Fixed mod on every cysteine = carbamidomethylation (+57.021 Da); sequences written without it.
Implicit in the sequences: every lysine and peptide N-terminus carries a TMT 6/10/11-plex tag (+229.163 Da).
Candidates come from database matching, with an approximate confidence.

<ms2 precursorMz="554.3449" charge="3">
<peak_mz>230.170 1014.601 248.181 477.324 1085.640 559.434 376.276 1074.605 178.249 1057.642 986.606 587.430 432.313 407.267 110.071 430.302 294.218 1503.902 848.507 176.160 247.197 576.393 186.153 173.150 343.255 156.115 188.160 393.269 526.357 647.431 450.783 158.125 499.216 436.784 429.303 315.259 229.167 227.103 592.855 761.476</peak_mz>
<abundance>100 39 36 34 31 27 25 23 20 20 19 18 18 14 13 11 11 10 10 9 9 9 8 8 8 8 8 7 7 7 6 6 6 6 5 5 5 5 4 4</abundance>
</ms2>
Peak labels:
mz,ion
376.276,y1 +K
477.324,y2 +T
576.393,y3 +V
647.431,y4 +A
761.476,y5 +N
848.507,y6 +S
1074.605,y8 +PE
587.430,b1 +K
294.218,b1(2+)
407.267,b3(2+) +PE
450.783,b4(2+) +S
1014.601,b5 +N
1085.640,b6 +A
592.855,b7(2+) +V
559.434,a1
986.606,a5
1057.642,a6
227.103,int PE
499.216,int PESNA
230.170,cleaved tag
Candidate: KPESNAVTK
ID confidence: 99%
Elemental formula: C65[13C]12H132N15[15N]3O21; Calculated monoisotopic mass: 1660.0128 Da; Precursor mass error: +0.0 ppm; Intensity explained: 67%; Order taken from the database: P2-E3

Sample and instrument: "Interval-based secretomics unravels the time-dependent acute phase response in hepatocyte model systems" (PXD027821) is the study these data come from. Species of origin: Homo sapiens. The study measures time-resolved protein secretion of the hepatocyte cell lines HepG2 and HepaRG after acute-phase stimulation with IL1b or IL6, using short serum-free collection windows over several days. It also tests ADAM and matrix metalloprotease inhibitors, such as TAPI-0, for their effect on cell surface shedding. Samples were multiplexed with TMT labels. Enzyme: trypsin. Recorded on Q Exactive.